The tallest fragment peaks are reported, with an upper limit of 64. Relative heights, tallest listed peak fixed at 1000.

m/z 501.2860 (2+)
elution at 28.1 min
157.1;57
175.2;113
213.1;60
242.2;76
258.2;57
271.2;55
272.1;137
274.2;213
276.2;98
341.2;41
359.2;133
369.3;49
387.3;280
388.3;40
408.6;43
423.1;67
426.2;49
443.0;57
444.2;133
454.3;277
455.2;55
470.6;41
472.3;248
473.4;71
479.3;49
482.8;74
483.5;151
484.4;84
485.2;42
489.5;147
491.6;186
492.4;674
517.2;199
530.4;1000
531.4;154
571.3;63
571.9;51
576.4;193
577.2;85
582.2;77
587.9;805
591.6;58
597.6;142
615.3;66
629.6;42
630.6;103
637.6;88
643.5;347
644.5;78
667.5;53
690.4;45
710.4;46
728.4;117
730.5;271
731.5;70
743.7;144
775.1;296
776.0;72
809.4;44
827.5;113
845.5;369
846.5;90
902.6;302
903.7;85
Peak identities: 175.2: y1, 274.2: y2, 472.3: y4, 845.5: y7, 530.4: b4, 728.4: b6, 827.5: b7, 157.1: y1-H2O, 710.4: b6-H2O, 809.4: b7-H2O, 492.4: p-H2O++, 473.4: y4 isotope, 531.4: b4 isotope, 846.5: y7 isotope
Putative peptide: RC[Propionamide]AQVVVR
Confidence: tentative, 55%

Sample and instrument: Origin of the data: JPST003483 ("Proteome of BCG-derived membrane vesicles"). Taxon: Mycobacterium tuberculosis variant bovis BCG. Sample conditions: strain: BCG; material: membrane vesicles; extract: SDS-PAGE in-gel tryptic digest. Proteolysis was carried out with trypsin. The mass spectrometer was LTQ Orbitrap Velos Pro. Expect fragment mass errors of up to 0.5 m/z.